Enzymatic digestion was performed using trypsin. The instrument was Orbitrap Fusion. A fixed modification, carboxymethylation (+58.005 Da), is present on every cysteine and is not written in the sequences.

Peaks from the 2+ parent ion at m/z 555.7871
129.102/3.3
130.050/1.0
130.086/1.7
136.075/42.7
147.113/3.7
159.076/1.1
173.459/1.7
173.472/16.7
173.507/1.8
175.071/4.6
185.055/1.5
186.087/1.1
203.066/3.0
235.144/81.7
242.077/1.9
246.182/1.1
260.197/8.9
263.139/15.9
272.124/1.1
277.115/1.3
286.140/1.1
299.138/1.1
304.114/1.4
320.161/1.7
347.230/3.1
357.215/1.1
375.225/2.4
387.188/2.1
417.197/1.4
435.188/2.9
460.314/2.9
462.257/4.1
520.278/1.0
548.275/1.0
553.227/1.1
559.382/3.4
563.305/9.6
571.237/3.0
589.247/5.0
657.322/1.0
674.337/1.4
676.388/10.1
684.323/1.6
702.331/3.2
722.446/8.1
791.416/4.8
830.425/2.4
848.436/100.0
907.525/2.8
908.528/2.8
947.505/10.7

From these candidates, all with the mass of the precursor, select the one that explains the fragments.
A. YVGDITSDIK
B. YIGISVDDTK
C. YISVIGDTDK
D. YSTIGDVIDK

A = YVGDITSDIK. Per candidate, the matched b and y ions number 13 for A, 2 for B, 2 for C and 3 for D.

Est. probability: 0.99
What each peak is:
y8 848.436
a2 235.144
imm. Y 136.075
b2 263.139
y9 947.505
y6 676.388
y5 563.305
y2 260.197
y7 791.416
int SD-CO 175.071
y4 462.257
y1 147.113
y1-H2O 129.102
int SD 203.066
b4 435.188
y3 375.225
y8-H2O 830.425
int GDIT 387.188
y1-NH3 130.086
b3 320.161
int SD-H2O 185.055
int TSD 304.114
int DITS 417.197
y3-H2O 357.215
int VGD 272.124
int GDI 286.140
a5 520.278
b5 548.275